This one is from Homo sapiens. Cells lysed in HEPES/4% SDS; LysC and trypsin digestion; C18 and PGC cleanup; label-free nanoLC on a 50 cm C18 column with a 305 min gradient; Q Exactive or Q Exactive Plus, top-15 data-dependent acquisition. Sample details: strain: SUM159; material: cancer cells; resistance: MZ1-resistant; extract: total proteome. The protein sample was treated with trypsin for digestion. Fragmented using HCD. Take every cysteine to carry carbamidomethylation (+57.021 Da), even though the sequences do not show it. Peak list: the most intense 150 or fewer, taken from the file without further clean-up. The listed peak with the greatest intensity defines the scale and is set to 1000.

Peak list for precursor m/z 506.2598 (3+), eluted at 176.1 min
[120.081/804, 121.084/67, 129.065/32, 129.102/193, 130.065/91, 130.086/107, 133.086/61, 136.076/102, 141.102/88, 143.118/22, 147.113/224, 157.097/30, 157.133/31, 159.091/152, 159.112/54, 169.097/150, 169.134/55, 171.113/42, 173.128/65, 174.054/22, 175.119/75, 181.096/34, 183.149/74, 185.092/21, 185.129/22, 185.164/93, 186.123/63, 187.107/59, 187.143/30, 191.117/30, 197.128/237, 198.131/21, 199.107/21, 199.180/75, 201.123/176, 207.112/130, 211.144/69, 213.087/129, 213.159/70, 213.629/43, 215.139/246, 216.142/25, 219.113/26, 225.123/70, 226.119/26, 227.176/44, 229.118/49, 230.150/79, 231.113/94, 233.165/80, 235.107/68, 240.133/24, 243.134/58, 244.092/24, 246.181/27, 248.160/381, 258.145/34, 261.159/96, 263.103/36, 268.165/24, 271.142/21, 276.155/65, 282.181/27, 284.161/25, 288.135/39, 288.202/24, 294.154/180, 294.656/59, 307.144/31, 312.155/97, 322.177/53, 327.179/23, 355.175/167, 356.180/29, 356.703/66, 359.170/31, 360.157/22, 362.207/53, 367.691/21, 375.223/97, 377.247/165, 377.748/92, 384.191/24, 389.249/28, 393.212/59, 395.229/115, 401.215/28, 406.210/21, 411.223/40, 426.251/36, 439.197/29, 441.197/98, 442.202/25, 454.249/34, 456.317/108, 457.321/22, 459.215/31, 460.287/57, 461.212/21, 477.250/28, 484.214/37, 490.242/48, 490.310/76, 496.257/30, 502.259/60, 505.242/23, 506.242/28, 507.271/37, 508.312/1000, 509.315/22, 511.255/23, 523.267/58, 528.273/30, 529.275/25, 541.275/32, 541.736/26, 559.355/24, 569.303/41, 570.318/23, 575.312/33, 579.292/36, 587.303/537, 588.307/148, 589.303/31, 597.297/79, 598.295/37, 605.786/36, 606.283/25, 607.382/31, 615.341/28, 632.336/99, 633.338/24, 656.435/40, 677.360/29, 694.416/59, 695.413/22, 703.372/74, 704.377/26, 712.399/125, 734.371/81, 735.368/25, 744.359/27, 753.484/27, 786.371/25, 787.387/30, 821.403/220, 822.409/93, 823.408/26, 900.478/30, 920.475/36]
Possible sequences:
- ELPAWVSFPDVEK | confident, 99%
Modified residues: none | Monoisotopic mass: 1515.7609 Da | Precursor error: -2.2 ppm | Protein match: Extended synaptotagmin-1 (ESYT1, Q9BSJ8) | Position in protein: 126-138 | Species: Homo sapiens | Residues the ladder does not order: E1-L2, P9-D10
Fragment assignments: 147.113: y1 | 276.155: y2 | 375.223: y3 | 587.303: y5 | 294.154: y5 2+ | 734.371: y6 | 367.691: y6 2+ | 821.403: y7 | 920.475: y8 | 589.303: y10 2+ | 243.134: b2 | 411.223: b4 | 597.297: b5 | 129.102: y1-H2O | 130.086: y1-NH3 | 258.145: y2-H2O | 225.123: b2-H2O | 322.177: b3-H2O | 393.212: b4-H2O | 579.292: b5-H2O | 215.139: a2 | 569.303: a5 | 282.181: internal-LPA | 312.155: internal-PDV | 355.175: internal-PAW | 360.157: internal-FPD | 441.197: internal-PDVE | 541.275: internal-PAWVS | 120.081: imm. F | 159.091: imm. W | 121.084: imm. F isotope | 216.142: a2 isotope | 294.656: y5 2+ isotope | 356.180: internal-PAW isotope | 442.202: internal-PDVE isotope | 588.307: y5 isotope | 822.409: y7 isotope | 823.408: y7 2nd isotope